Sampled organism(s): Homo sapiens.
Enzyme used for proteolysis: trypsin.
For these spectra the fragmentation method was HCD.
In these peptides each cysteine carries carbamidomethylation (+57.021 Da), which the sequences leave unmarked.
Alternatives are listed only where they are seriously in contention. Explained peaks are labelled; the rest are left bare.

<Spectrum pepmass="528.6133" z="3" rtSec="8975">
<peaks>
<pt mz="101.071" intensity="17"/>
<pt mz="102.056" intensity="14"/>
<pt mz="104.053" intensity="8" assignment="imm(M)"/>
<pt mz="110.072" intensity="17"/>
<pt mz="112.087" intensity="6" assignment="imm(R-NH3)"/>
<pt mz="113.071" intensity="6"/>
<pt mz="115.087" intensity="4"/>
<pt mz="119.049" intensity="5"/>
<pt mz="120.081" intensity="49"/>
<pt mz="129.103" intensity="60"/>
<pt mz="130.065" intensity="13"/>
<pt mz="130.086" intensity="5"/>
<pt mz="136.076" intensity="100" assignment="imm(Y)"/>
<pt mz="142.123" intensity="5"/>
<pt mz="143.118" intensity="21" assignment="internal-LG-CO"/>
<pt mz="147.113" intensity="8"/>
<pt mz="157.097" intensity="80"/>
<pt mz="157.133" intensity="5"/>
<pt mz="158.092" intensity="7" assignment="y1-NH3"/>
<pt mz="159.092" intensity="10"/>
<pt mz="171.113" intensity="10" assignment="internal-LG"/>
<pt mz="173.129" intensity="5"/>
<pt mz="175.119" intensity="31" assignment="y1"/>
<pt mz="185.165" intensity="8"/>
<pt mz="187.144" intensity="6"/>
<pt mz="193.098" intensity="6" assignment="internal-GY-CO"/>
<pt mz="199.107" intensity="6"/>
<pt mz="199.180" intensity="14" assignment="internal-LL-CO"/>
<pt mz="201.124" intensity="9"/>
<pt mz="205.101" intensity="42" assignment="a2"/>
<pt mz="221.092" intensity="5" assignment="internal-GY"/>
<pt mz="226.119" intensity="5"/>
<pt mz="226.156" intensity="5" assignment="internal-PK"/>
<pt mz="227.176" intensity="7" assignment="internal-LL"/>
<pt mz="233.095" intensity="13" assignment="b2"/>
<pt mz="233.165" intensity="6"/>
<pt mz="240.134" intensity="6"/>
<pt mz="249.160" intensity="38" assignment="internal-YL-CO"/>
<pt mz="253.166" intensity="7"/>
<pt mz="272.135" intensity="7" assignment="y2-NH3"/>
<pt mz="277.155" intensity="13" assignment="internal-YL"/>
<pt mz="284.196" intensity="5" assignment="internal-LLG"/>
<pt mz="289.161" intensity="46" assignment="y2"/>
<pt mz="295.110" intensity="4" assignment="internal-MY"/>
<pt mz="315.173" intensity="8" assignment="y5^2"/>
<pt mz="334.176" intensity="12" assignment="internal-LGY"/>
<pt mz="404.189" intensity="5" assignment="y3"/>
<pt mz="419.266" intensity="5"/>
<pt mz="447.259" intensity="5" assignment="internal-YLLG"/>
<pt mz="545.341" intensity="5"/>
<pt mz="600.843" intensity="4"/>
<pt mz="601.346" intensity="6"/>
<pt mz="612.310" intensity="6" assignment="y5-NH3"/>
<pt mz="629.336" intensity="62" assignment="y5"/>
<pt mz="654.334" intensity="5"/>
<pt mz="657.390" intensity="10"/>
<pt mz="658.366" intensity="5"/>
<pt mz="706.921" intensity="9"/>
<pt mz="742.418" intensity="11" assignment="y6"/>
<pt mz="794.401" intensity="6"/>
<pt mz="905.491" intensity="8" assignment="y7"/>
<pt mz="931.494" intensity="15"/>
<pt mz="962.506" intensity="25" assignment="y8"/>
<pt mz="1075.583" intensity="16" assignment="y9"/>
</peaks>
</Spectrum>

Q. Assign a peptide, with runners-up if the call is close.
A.
1. TMYLLGYIPKDNR (secure, 99%)